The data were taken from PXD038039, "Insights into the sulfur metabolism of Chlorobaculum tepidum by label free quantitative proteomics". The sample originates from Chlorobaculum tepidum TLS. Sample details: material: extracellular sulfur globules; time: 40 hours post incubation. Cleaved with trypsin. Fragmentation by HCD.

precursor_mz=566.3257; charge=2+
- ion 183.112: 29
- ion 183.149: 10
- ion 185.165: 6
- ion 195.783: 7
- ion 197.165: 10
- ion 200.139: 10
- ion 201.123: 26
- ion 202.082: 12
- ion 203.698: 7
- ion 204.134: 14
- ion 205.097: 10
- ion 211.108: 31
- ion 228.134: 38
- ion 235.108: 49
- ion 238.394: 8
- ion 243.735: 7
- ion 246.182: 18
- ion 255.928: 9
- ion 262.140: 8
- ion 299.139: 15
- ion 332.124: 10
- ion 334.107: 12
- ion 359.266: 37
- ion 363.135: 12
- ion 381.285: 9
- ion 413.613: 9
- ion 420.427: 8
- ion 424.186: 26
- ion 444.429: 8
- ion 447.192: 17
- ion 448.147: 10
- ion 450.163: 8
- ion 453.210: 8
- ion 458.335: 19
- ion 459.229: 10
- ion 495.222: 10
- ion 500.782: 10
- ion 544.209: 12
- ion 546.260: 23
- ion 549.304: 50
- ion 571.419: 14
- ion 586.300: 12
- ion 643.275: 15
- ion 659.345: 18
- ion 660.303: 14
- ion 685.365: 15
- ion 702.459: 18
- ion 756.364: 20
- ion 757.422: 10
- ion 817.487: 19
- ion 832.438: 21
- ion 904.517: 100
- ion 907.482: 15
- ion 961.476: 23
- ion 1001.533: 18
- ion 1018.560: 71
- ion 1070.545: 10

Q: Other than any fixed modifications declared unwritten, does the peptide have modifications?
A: No modifications to list.

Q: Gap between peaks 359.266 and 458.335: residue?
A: They sit 99.069 apart, and that matches valine (V) (residue mass 99.068).

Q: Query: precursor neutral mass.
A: It is 1130.637 Da, since (m/z − 1.00728) × 2 gives that value.

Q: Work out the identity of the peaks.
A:
y2 +VK: 246.182
y3 +L: 359.266
y4 +V: 458.335
y5 +L: 571.419
y6 +M: 702.459
y7 +D: 817.487
y8 +S: 904.517
y9 +N: 1018.560
b2 +IN: 228.134
y9-NH3: 1001.533
y9-H2O²⁺: 500.782
b2-NH3: 211.108
b5-NH3: 544.209
b7-NH3: 756.364
a2: 200.139
int. NS: 202.082
int. SDM: 334.107
int. SDML: 447.192
int. NSDM: 448.147
int. DMLV: 459.229

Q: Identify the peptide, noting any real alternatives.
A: INSDMLVLVK
Match probability: 0.99